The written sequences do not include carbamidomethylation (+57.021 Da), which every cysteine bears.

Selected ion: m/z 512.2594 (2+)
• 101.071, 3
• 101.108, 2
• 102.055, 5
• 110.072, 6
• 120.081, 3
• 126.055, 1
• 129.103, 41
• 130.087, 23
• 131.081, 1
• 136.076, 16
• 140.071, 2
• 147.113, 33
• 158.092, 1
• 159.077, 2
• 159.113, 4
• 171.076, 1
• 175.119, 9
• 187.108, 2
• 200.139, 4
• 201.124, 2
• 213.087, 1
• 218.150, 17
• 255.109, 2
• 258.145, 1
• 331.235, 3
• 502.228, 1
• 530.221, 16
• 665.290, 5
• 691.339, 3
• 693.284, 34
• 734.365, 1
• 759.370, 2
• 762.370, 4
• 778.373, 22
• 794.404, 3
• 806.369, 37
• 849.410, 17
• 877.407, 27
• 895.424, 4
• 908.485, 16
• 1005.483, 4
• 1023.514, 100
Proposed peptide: DREEYLAK (confident, 99%)
Calculated mass: 1022.5033 Da; Mass error: +0.9 ppm; Intensity explained: 88%; Bond coverage: 5 of 7; Precursor neutral mass: 1022.504 Da; Residues whose order the peaks leave open: R2-E4
Fragment ions:
101.108	K immonium
102.055	E immonium
129.103	y1-H2O+
130.087	y1-NH3+
136.076	Y immonium
147.113	y1+
200.139	y2-H2O+
201.124	y2-NH3+
218.150	y2+
255.109	b2-NH3+
331.235	y3+
502.228	a4+
530.221	b4+
665.290	a5+
693.284	b5+
778.373	a6+
806.369	b6+
849.410	a7+
877.407	b7+
908.485	y7+
1023.514	p+

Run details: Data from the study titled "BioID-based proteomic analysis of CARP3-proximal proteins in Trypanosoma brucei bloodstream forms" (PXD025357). Sample from Trypanosoma brucei. Experimental condition: material: cells; time: bloodstream form. Protease used: trypsin. The mass spectrometer was Q Exactive. Peaks come from MaxQuant's processed lists, in which most multiply charged fragments are given as 1+.